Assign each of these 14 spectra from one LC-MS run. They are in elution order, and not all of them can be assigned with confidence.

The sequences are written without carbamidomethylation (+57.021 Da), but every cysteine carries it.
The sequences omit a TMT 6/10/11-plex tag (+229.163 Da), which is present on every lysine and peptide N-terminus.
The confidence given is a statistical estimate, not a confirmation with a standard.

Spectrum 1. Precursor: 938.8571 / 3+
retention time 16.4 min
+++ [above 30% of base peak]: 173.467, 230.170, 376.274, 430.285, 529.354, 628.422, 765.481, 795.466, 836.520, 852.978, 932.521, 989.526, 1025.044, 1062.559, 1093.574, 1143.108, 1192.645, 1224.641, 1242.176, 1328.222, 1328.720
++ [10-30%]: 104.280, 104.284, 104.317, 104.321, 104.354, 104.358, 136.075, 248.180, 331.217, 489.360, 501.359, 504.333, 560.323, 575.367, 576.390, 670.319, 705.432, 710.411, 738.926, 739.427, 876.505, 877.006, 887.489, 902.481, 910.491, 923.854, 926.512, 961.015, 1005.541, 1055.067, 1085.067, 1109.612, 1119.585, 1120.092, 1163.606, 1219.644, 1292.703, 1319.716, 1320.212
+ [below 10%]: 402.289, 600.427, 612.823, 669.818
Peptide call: TVVVHAGTDDLGKGGNEESLK with an M+1 precursor
Posterior probability: 99%
Runners-up: none
Monoisotopic mass: 2812.5539 Da | Protein: Superoxide dismutase [Cu-Zn] (CTHT_0013440, G0S1F8) | Protein's organism: Chaetomium thermophilum
Peaks accounted for: [(230.170, "tag ion"), (331.217, "b1"), (376.274, "y1"), (402.289, "a2"), (430.285, "b2"), (489.360, "y2"), (501.359, "a3"), (529.354, "b3"), (576.390, "y3"), (600.427, "a4"), (612.823, "b10^2+"), (628.422, "b4"), (705.432, "y4"), (710.411, "y9^2+"), (738.926, "y10^2+"), (739.427, "y10^2+ isotope"), (765.481, "b5"), (795.466, "y11^2+"), (836.520, "b6"), (852.978, "y12^2+"), (876.505, "b13^2+"), (877.006, "b13^2+ isotope"), (910.491, "y13^2+"), (932.521, "precursor-H2O^3+"), (961.015, "y14^2+"), (989.526, "y15^2+"), (1005.541, "y7"), (1025.044, "y16^2+"), (1055.067, "b17^2+"), (1062.559, "y8"), (1085.067, "y17-NH3^2+"), (1093.574, "y17^2+"), (1109.612, "b9"), (1119.585, "b18^2+"), (1120.092, "b18^2+ isotope"), (1143.108, "y18^2+"), (1192.645, "y19^2+"), (1219.644, "b20^2+"), (1224.641, "b10"), (1242.176, "y20^2+"), (1319.716, "b11-H2O")]

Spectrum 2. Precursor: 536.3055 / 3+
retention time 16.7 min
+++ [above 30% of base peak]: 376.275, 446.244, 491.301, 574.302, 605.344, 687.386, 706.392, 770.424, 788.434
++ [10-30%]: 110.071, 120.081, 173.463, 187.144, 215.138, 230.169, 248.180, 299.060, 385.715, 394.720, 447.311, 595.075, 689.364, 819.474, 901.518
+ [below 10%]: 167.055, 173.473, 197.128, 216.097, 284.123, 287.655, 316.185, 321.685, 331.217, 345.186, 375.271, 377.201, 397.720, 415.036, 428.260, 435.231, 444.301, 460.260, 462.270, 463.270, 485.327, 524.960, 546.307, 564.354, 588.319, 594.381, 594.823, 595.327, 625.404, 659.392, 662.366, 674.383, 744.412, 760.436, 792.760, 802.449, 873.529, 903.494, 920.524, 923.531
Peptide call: TN(deam)QITITNDK
Posterior probability: 99%
Runners-up: none
Monoisotopic mass: 1605.8979 Da | Protein: Heat shock protein 70-like protein (CTHT_0007430, G0RYP6) | Protein's organism: Chaetomium thermophilum
Peaks accounted for: [(187.144, "int. IT-CO"), (197.128, "int. IT-H2O"), (215.138, "int. IT"), (216.097, "int. TN"), (230.169, "tag ion"), (316.185, "int. TIT"), (331.217, "b1"), (345.186, "y4-NH3^2+"), (376.275, "y1"), (446.244, "b2"), (491.301, "y2"), (546.307, "a3"), (574.302, "b3"), (588.319, "y3-NH3"), (605.344, "y3"), (659.392, "a4"), (687.386, "b4"), (689.364, "y4-NH3"), (706.392, "y4"), (760.436, "a5"), (770.424, "b5-H2O"), (788.434, "b5"), (802.449, "y5-NH3"), (819.474, "y5"), (901.518, "b6"), (903.494, "y6-NH3"), (920.524, "y6")]

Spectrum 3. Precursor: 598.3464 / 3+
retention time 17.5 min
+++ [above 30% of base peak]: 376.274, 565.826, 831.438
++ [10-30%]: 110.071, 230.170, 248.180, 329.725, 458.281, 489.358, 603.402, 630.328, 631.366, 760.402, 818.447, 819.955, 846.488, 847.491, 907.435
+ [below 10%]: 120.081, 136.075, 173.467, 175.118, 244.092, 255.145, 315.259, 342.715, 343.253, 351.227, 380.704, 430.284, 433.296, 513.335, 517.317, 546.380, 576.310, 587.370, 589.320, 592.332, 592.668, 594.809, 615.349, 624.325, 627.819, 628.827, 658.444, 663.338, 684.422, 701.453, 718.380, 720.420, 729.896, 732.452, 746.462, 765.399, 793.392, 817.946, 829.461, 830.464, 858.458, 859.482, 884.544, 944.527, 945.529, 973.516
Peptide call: TVSNEAINENLK with an M+3 precursor
Posterior probability: 90%
Runners-up: none
Monoisotopic mass: 1788.9987 Da | Protein: Myosin-1 (CTHT_0058670, G0SCX1) | Protein's organism: Chaetomium thermophilum
Peaks accounted for: [(230.170, "tag ion"), (376.274, "y1"), (430.284, "b2"), (489.358, "y2"), (517.317, "b3"), (603.402, "y3"), (631.366, "b4"), (760.402, "b5"), (829.461, "y5-NH3"), (830.464, "y5-NH3 isotope"), (831.438, "b6"), (846.488, "y5"), (847.491, "y5 isotope"), (944.527, "b7"), (945.529, "b7 isotope")]

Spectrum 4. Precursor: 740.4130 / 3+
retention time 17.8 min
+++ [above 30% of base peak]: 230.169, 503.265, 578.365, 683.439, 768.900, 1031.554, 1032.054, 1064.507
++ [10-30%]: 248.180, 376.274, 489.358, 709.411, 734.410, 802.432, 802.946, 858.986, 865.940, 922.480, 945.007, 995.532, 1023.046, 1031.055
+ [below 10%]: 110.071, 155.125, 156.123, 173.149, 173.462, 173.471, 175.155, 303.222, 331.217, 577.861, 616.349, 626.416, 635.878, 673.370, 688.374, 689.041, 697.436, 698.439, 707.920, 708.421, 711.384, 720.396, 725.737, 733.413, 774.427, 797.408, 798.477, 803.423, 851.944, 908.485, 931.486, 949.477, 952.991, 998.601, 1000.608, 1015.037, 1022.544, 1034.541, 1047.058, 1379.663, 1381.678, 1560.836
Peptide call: TGDIGEFDKN(deam)GHLK
Posterior probability: 99%
Runners-up: none
Monoisotopic mass: 2218.2202 Da | Protein: AMP-dependent synthetase/ligase domain-containing protein (CTHT_0030170, G0S3P9) | Protein's organism: Chaetomium thermophilum
Peaks accounted for: [(110.071, "imm(H)"), (230.169, "tag ion"), (303.222, "a1"), (331.217, "b1"), (376.274, "y1"), (489.358, "y2"), (503.265, "b3"), (578.365, "y6^2+"), (616.349, "b4"), (626.416, "y3"), (635.878, "y7^2+"), (673.370, "b5"), (683.439, "y4"), (709.411, "y8^2+"), (711.384, "b9^2+"), (734.410, "precursor-H2O^3+"), (768.900, "b10^2+"), (797.408, "b11^2+"), (858.986, "y11^2+"), (865.940, "b12^2+"), (922.480, "b13^2+"), (945.007, "y13^2+"), (949.477, "b7"), (1064.507, "b8")]

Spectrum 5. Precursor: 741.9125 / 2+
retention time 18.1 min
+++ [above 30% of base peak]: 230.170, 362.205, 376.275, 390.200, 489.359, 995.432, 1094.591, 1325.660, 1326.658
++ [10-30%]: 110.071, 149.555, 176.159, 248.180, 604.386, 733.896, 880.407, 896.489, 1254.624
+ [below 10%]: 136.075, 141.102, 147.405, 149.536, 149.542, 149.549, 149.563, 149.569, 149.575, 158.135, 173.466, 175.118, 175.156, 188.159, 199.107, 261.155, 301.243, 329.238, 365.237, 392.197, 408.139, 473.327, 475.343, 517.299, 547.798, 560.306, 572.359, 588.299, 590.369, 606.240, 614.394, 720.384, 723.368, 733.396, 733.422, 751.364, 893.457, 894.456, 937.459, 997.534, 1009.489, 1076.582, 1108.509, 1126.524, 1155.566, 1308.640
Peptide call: VTNFSN(deam)DVK
Posterior probability: 20%
Runners-up: VTN(deam)FSNDVK (prob. 10%)
Too few site-determining ions to place the modification firmly.
Peaks accounted for, taking the likeliest candidate: [(230.170, "tag ion"), (301.243, "a1"), (329.238, "b1"), (376.275, "y1"), (475.343, "y2"), (572.359, "y3-H2O"), (590.369, "y3"), (733.396, "precursor-NH3^2+"), (733.896, "precursor-NH3^2+ isotope"), (893.457, "b6"), (894.456, "b6 isotope")]

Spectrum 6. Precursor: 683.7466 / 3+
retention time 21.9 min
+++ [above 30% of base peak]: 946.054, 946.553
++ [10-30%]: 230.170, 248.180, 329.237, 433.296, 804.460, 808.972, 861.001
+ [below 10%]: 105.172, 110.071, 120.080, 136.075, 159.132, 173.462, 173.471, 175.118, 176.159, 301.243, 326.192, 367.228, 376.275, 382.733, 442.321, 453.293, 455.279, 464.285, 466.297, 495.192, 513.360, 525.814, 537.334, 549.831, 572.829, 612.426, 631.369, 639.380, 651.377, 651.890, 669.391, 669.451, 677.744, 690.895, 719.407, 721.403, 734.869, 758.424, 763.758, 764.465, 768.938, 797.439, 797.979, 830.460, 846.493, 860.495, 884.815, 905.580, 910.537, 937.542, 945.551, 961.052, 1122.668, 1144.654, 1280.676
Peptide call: VLAVGPGALDKDGK with a sodium ion in place of a proton (+21.982 Da) (unlocalised)
Posterior probability: 90%
Runners-up: none
Protein: Putative mitochondrial 10 kDa heat shock protein (CTHT_0031390, G0S4L1) | Protein's organism: Chaetomium thermophilum
Peaks accounted for: [(230.170, "tag ion"), (301.243, "a1"), (329.237, "b1"), (376.275, "y1"), (433.296, "y2"), (442.321, "b2"), (453.293, "y4^2+"), (513.360, "b3"), (612.426, "b4"), (669.451, "b5"), (677.744, "precursor-H2O^3+"), (690.895, "y9^2+"), (719.407, "y10^2+"), (768.938, "y11^2+"), (804.460, "y12^2+"), (808.972, "b12^2+"), (861.001, "y13^2+"), (905.580, "y4"), (1144.654, "b10")]

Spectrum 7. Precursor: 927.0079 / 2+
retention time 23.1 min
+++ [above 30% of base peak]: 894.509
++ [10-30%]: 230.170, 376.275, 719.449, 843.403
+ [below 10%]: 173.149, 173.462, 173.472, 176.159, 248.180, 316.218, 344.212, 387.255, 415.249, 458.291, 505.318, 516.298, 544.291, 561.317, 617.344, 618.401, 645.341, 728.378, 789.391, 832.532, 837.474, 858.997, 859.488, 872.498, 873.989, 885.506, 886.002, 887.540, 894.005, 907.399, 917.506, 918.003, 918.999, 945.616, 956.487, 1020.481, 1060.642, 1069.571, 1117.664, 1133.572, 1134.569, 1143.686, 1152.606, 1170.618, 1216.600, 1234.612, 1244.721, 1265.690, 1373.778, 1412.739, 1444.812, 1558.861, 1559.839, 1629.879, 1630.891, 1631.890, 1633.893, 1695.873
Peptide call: NAETM(ox)DLITIEK with an M+1 precursor
Posterior probability: 99%
Runners-up: none
Monoisotopic mass: 1851.0065 Da | Protein: dihydrolipoyllysine-residue succinyltransferase (CTHT_0048180, G0SAX9) | Protein's organism: Chaetomium thermophilum
Peaks accounted for: [(230.170, "tag ion"), (316.218, "a1"), (344.212, "b1"), (376.275, "y1"), (387.255, "a2"), (415.249, "b2"), (505.318, "y2"), (516.298, "a3"), (544.291, "b3"), (617.344, "a4"), (618.401, "y3"), (645.341, "b4"), (719.449, "y4"), (728.378, "b5-CH4SO"), (832.532, "y5"), (843.403, "b6-CH4SO"), (894.509, "precursor-CH4SO^2+"), (907.399, "b6"), (917.506, "precursor-H2O^2+"), (918.003, "precursor-NH3^2+"), (945.616, "y6"), (956.487, "b7-CH4SO"), (1020.481, "b7"), (1060.642, "y7"), (1069.571, "b8-CH4SO"), (1133.572, "b8"), (1134.569, "b8 isotope"), (1143.686, "y8-CH4SO"), (1170.618, "b9-CH4SO"), (1216.600, "b9-H2O"), (1234.612, "b9"), (1244.721, "y9-CH4SO"), (1373.778, "y10-CH4SO"), (1412.739, "b11-CH4SO"), (1444.812, "y11-CH4SO")]

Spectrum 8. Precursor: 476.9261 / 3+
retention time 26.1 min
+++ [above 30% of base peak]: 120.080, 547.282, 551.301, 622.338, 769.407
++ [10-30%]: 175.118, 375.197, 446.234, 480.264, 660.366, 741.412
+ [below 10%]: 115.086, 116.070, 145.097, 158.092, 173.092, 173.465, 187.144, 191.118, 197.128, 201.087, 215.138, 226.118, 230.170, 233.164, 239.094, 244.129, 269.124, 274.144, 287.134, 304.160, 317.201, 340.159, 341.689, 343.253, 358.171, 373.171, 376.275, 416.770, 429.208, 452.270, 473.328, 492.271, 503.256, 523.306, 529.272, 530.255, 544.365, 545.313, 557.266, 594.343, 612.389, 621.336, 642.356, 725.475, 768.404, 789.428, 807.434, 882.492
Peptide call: SYAAFITAAER
Posterior probability: 99%
Runners-up: none
Monoisotopic mass: 1427.7612 Da | Protein: Glucoamylase (CTHT_0002240, G0RZA2) | Protein's organism: Chaetomium thermophilum | Cleavage: one end was not made by the enzyme
Peaks accounted for: [(120.080, "imm(F)"), (145.097, "int. TA-CO"), (158.092, "y1-NH3"), (173.092, "int. TA"), (175.118, "y1"), (187.144, "int. IT-CO"), (197.128, "int. IT-H2O"), (201.087, "int. AE"), (215.138, "int. IT"), (226.118, "int. TAA-H2O"), (230.170, "tag ion"), (244.129, "int. TAA"), (274.144, "y5^2+"), (287.134, "y2-NH3"), (304.160, "y2"), (317.201, "b1"), (358.171, "y3-NH3"), (373.171, "int. TAAE"), (375.197, "y3"), (429.208, "y4-NH3"), (446.234, "y4"), (452.270, "a2"), (480.264, "b2"), (523.306, "a3"), (529.272, "y5-H2O"), (530.255, "y5-NH3"), (547.282, "y5"), (551.301, "b3"), (594.343, "a4"), (622.338, "b4"), (642.356, "y6-H2O"), (660.366, "y6"), (741.412, "a5"), (769.407, "b5"), (789.428, "y7-H2O"), (807.434, "y7"), (882.492, "b6")]

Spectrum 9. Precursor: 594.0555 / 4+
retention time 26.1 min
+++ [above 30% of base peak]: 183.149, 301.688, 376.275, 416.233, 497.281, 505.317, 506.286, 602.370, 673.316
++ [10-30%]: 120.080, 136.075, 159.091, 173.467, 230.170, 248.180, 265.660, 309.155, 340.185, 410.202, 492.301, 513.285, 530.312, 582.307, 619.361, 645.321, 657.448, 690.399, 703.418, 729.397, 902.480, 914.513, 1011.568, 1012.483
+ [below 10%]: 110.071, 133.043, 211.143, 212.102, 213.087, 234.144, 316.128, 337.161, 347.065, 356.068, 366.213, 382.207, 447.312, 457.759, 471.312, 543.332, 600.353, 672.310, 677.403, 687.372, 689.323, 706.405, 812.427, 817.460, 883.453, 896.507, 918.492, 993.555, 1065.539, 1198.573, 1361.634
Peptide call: GEPCPIEWYPPNTPEK with an M+1 precursor
Posterior probability: 99%
Runners-up: none
Monoisotopic mass: 2371.1924 Da | Protein: Dienelactone hydrolase domain-containing protein (CTHT_0013300, G0S1E4) | Protein's organism: Chaetomium thermophilum
Peaks accounted for: [(133.043, "imm(C(cam))"), (136.075, "imm(Y)"), (159.091, "imm(W)"), (183.149, "int. PI-CO"), (211.143, "int. PI"), (212.102, "int. PN"), (230.170, "tag ion"), (301.688, "y3^2+"), (309.155, "int. PPN"), (316.128, "int. EW"), (340.185, "int. PIE"), (376.275, "y1"), (410.202, "int. PPNT"), (416.233, "b2"), (457.759, "y6^2+"), (497.281, "y7-H2O^2+"), (505.317, "y2"), (506.286, "y7^2+"), (513.285, "b3"), (602.370, "y3"), (645.321, "a4"), (673.316, "b4"), (689.323, "int. PIEWY"), (703.418, "y4"), (817.460, "y5"), (883.453, "b6"), (896.507, "y6-H2O"), (914.513, "y6"), (993.555, "y7-H2O"), (1011.568, "y7"), (1198.573, "b8"), (1361.634, "b9")]

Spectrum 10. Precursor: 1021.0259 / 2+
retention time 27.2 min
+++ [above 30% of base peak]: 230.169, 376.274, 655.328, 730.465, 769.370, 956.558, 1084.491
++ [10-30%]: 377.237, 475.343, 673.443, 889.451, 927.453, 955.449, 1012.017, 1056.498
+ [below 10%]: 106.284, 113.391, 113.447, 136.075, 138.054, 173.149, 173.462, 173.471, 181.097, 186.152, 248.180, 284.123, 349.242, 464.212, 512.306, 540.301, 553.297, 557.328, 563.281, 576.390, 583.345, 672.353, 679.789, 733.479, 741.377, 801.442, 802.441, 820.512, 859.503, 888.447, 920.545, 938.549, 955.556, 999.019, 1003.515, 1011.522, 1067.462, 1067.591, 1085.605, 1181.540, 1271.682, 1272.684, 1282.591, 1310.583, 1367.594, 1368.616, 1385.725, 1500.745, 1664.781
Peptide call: FYDNWEPEGPTVK with an M+1 precursor
Posterior probability: 99%
Runners-up: none
Monoisotopic mass: 2039.0406 Da | Protein: 4-aminobutyrate aminotransferase (CTHT_0025770, G0S677) | Protein's organism: Chaetomium thermophilum
Peaks accounted for: [(136.075, "imm(Y)"), (230.169, "tag ion"), (284.123, "int. PEG"), (349.242, "a1"), (376.274, "y1"), (377.237, "b1"), (475.343, "y2"), (512.306, "a2"), (540.301, "b2"), (576.390, "y3"), (655.328, "b3"), (673.443, "y4"), (730.465, "y5"), (741.377, "a4"), (769.370, "b4"), (859.503, "y6"), (927.453, "a5"), (938.549, "y7-H2O"), (955.449, "b5"), (956.558, "y7"), (1011.522, "precursor-H2O^2+"), (1012.017, "precursor-NH3^2+"), (1056.498, "a6"), (1067.462, "b6-NH3"), (1067.591, "y8-H2O"), (1084.491, "b6"), (1085.605, "y8"), (1181.540, "b7"), (1271.682, "y9"), (1272.684, "y9 isotope"), (1282.591, "a8"), (1310.583, "b8"), (1385.725, "y10"), (1500.745, "y11"), (1664.781, "b12")]

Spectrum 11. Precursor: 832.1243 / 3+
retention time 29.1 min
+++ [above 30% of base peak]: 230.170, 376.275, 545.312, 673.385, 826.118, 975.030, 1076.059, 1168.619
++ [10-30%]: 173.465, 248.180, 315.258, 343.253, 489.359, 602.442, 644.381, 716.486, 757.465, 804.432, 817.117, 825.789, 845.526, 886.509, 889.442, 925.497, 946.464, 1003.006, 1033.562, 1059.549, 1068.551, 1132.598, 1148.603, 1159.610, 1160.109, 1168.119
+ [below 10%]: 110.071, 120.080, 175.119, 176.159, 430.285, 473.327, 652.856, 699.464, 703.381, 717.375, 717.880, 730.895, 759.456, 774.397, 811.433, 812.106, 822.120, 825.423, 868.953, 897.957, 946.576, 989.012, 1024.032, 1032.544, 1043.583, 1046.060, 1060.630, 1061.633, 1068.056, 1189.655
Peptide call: ISDVIEFDRENTENLIK with an M+1 precursor
Posterior probability: 99%
Runners-up: none
Monoisotopic mass: 2492.3528 Da | Protein: T-complex protein 1 subunit epsilon (CTHT_0044220, G0S918) | Protein's organism: Chaetomium thermophilum
Peaks accounted for: [(120.080, "imm(F)"), (230.170, "tag ion"), (315.258, "a1"), (343.253, "b1"), (376.275, "y1"), (430.285, "b2"), (489.359, "y2"), (545.312, "b3"), (602.442, "y3"), (644.381, "b4"), (652.856, "b9^2+"), (673.385, "y9^2+"), (699.464, "y4-NH3"), (716.486, "y4"), (717.375, "b10^2+"), (717.880, "b10^2+ isotope"), (730.895, "y10^2+"), (757.465, "b5"), (774.397, "b11^2+"), (804.432, "y11^2+"), (825.789, "precursor-H2O^3+"), (826.118, "precursor-NH3^3+"), (845.526, "y5"), (868.953, "y12^2+"), (886.509, "b6"), (889.442, "b13^2+"), (925.497, "y13^2+"), (946.464, "b14^2+"), (946.576, "y6"), (975.030, "y14^2+"), (1003.006, "b15^2+"), (1024.032, "y15-NH3^2+"), (1032.544, "y15^2+"), (1043.583, "y7-NH3"), (1059.549, "b16^2+"), (1076.059, "y16^2+"), (1148.603, "b8"), (1189.655, "y8")]

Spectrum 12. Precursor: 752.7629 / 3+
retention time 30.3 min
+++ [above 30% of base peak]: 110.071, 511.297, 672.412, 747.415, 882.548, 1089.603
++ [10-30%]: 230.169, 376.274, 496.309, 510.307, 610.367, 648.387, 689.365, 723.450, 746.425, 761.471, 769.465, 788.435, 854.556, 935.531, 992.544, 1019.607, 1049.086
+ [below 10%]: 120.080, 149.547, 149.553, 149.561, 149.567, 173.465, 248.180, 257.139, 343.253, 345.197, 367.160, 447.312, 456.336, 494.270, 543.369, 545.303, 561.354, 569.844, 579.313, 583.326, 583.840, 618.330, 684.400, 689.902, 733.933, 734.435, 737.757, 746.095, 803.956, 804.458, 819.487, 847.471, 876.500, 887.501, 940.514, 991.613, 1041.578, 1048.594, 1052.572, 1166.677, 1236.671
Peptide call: ILSEPLHFPGPDIVPPAAR with an M+1 precursor
Posterior probability: 99%
Runners-up: none
Monoisotopic mass: 2254.2677 Da | Protein: non-specific serine/threonine protein kinase (CTHT_0035130, G0S6P6) | Protein's organism: Chaetomium thermophilum
Peaks accounted for: [(110.071, "imm(H)"), (120.080, "imm(F)"), (230.169, "tag ion"), (343.253, "b1"), (367.160, "int. PGPD"), (456.336, "b2"), (494.270, "y5-NH3"), (510.307, "b7^2+"), (511.297, "y5"), (543.369, "b3"), (545.303, "y11^2+"), (579.313, "int. PGPDIV"), (583.840, "b8^2+"), (610.367, "y6"), (672.412, "b4"), (723.450, "y7"), (746.425, "precursor-H2O^3+"), (769.465, "b5"), (854.556, "a6"), (882.548, "b6"), (935.531, "y9"), (991.613, "a7"), (992.544, "y10"), (1019.607, "b7"), (1089.603, "y11"), (1166.677, "b8"), (1236.671, "y12")]

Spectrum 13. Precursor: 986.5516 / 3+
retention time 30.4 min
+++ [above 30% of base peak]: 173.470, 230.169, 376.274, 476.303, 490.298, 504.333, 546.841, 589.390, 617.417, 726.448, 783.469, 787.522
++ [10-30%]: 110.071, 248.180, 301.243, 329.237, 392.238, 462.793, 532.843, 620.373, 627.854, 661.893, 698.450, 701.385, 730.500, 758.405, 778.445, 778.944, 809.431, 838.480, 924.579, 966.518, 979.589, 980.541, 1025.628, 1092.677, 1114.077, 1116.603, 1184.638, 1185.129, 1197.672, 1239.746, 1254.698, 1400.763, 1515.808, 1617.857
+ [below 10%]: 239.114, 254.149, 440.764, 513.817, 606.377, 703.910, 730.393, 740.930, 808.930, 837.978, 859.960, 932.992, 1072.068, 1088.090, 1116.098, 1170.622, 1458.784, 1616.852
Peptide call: VFLHGPVIFTTGGFGGDTHGLLQK with an M+1 precursor
Posterior probability: 99%
Runners-up: none
Monoisotopic mass: 2955.6376 Da | Protein: Fumarate reductase (CTHT_0047930, G0SAV6) | Protein's organism: Chaetomium thermophilum
Peaks accounted for: [(110.071, "imm(H)"), (230.169, "tag ion"), (239.114, "int. TH"), (254.149, "int. GPV"), (301.243, "a1"), (329.237, "b1"), (376.274, "y1"), (392.238, "b5^2+"), (440.764, "b6^2+"), (462.793, "y6^2+"), (476.303, "b2"), (490.298, "b7^2+"), (504.333, "y2"), (546.841, "b8^2+"), (589.390, "b3"), (617.417, "y3"), (620.373, "b9^2+"), (627.854, "y10^2+"), (661.893, "b10-H2O^2+"), (698.450, "a4"), (701.385, "y11^2+"), (726.448, "b4"), (730.500, "y4"), (740.930, "b12-H2O^2+"), (758.405, "y13^2+"), (778.445, "b13^2+"), (778.944, "b13^2+ isotope"), (783.469, "b5"), (787.522, "y5"), (808.930, "y14^2+"), (809.431, "y14^2+ isotope"), (924.579, "y6"), (932.992, "y16^2+"), (966.518, "b17^2+"), (979.589, "b7"), (980.541, "precursor-NH3^3+"), (1025.628, "y7"), (1092.677, "b8"), (1114.077, "b20^2+"), (1116.098, "y20^2+"), (1116.603, "y20^2+ isotope"), (1170.622, "b21^2+"), (1184.638, "y21^2+"), (1185.129, "y21^2+ isotope"), (1197.672, "y9"), (1239.746, "b9"), (1254.698, "y10"), (1458.784, "y12"), (1515.808, "y13"), (1616.852, "y14"), (1617.857, "y14 isotope")]

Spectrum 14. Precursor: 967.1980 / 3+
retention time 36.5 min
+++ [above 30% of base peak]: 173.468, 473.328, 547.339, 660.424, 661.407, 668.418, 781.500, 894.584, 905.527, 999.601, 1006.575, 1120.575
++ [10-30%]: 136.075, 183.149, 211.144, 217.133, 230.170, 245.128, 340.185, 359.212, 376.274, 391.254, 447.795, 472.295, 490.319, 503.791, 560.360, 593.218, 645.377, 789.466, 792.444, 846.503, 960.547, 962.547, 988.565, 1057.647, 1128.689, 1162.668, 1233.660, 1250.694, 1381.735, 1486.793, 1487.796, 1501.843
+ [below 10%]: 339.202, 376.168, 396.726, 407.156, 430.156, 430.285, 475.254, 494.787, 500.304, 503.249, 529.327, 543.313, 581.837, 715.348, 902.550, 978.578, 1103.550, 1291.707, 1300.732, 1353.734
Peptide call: SLSQFLTPFM(ox)PLEYPLQTSPK with an M+1 precursor
Posterior probability: 99%
Runners-up: none
Monoisotopic mass: 2897.5654 Da | Protein: Cholesterol oxidase (CTHT_0027980, G0S7F7) | Protein's organism: Chaetomium thermophilum
Peaks accounted for: [(136.075, "imm(Y)"), (183.149, "int. PL-CO"), (211.144, "int. PL"), (217.133, "int. PF-CO"), (230.170, "tag ion"), (245.128, "int. PF"), (339.202, "int. PLQ"), (340.185, "int. PLE"), (376.274, "y1"), (430.285, "b2"), (473.328, "y2"), (500.304, "y7^2+"), (503.249, "int. PLEY"), (560.360, "y3"), (581.837, "y8^2+"), (645.377, "b4"), (661.407, "y4"), (789.466, "y5"), (792.444, "b5"), (902.550, "y6"), (905.527, "b6"), (978.578, "a7"), (988.565, "b7-H2O"), (999.601, "y7"), (1006.575, "b7"), (1162.668, "y8"), (1233.660, "b9-NH3"), (1250.694, "b9"), (1291.707, "y9"), (1501.843, "y11")]

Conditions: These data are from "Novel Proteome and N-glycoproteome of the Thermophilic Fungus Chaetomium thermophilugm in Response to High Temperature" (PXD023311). Sample: Thermochaetoides thermophila. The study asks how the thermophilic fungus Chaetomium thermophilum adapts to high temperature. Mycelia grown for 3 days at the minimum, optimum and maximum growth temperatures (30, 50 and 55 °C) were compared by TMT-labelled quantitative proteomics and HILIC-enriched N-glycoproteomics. Experimental condition: strain: CGMCC 3.17990; material: mycelium; medium: CCM medium; time: 3 days growth; temperature: 30, 50 and 55 °C mixed in one TMT set; fraction: 13. The digesting enzyme was trypsin. The peptide ions were fragmented by HCD; the mass spectrometer was Q Exactive Plus.